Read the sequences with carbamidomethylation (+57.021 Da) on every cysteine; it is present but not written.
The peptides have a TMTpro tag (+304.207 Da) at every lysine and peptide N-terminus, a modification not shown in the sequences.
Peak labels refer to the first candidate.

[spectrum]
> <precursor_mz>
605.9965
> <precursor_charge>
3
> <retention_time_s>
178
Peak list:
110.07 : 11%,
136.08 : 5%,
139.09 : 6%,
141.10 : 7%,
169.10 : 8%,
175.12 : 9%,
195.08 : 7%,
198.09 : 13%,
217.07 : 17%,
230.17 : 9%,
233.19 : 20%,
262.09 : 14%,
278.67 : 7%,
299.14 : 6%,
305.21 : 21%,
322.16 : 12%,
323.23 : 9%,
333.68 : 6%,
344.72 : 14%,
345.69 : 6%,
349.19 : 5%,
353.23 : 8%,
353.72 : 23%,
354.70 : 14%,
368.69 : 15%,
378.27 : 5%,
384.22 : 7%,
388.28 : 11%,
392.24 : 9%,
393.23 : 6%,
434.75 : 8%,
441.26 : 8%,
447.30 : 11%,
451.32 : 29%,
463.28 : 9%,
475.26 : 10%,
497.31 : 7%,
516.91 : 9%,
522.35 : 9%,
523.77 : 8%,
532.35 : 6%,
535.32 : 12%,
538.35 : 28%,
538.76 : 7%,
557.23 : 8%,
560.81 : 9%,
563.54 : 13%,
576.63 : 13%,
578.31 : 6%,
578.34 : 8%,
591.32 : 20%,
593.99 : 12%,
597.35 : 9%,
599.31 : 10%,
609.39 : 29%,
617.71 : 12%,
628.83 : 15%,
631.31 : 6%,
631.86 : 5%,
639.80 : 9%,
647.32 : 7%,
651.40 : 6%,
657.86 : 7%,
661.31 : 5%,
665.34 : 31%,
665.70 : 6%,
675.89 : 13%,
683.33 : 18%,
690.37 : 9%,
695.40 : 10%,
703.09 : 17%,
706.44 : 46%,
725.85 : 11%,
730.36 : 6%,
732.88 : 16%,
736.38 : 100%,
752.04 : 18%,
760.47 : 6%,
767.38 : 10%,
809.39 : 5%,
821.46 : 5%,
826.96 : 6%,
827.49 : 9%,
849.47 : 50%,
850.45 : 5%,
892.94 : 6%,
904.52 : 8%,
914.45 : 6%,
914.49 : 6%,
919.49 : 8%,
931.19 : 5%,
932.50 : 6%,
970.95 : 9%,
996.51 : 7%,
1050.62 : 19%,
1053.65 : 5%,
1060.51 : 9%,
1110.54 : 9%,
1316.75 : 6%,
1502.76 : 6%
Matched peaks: 451.32 = y1 | 538.35 = y2 | 609.39 = y3 | 706.44 = y4 | 353.72 = y4^2 | 392.24 = b1 | 463.28 = b2 | 578.31 = b3 | 665.34 = b4 | 736.38 = b5 | 849.47 = b6 | 1110.54 = b8 | 344.72 = y4-18^2 | 647.32 = b4-18 | 932.50 = b7-64 | 821.46 = a6 | 305.21 = tag ion
Candidates:
1. SADSAIM(+15.99)NPASK | near certain
Modified residues: oxidation on M7
Elemental formula: C64[13C]14H132N16[15N]4O26S
Monoisotopic mass: 1814.9693 Da
Cleavages seen: 10 of 11
Protein's organism: Homo sapiens
Measured neutral mass: 1814.968 Da
Peptide ends: one end was not made by the enzyme
Stretches of unproven order: M7-N8

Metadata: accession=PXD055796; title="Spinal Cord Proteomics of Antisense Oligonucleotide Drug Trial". Origin (species): Homo sapiens. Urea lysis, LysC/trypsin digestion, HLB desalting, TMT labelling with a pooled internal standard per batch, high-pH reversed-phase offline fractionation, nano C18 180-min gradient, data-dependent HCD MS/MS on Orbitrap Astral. The sample: run type: fraction series; material: spinal cord tissue; extract: high-pH reversed-phase peptide fraction; fraction: 86. For digestion, trypsin was used. Setup: Orbitrap Astral, HCD.